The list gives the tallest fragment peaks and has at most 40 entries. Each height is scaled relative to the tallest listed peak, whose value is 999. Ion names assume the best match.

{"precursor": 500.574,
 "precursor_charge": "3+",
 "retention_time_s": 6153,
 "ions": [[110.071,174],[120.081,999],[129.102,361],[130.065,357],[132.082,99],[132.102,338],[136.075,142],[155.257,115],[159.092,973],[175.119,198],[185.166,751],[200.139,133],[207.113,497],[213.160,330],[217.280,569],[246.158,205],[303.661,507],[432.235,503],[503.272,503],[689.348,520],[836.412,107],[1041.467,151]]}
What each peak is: 175.119 is y1 +R, 246.158 is y2 +A, 432.235 is y3 +W, 503.272 is y4 +A, 689.348 is y5 +W, 836.412 is y6 +F, 207.113 is a2, 120.081 is imm(F), 159.092 is imm(W)
Plausible peptides:
1) SFAQETFWAWAR (very strong, 99%)
Formula: C72H94N18O18; Calculated monoisotopic mass: 1498.6993 Da; Protein: Aminopeptidase (pepN, Q8DU26); Residues: 755-766; Protein's organism: Streptococcus mutans; Observed mass: 1498.700 Da

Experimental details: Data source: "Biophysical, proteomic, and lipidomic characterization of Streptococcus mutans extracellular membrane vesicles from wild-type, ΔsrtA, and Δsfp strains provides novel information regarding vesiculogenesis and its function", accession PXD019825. This sample is of Streptococcus mutans serotype C origin. Sample details: material: cytoplasmic membrane; medium: Terleckyj defined medium; genotype: wild type. The protease used was trypsin. The instrument was Q Exactive HF.